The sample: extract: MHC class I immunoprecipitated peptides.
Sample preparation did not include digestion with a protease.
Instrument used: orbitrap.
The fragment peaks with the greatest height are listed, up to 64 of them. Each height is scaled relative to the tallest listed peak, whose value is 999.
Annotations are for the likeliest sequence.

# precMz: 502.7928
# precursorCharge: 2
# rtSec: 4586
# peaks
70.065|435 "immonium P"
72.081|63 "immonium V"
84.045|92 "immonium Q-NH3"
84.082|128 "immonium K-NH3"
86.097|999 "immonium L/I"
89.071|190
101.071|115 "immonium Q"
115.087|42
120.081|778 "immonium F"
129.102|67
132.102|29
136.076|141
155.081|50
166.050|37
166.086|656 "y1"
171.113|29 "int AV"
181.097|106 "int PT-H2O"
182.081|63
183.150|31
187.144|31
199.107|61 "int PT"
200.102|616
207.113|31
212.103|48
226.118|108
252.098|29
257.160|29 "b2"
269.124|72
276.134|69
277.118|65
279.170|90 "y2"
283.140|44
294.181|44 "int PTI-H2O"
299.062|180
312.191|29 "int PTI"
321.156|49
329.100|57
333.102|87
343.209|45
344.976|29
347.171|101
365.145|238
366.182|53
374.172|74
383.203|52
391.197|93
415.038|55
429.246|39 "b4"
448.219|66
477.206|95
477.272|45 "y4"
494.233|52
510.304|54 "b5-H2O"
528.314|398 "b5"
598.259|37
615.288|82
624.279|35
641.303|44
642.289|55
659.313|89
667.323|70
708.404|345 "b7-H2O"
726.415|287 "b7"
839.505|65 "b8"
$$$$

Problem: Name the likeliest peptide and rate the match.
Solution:
1. KQTAVPTIF: 0.99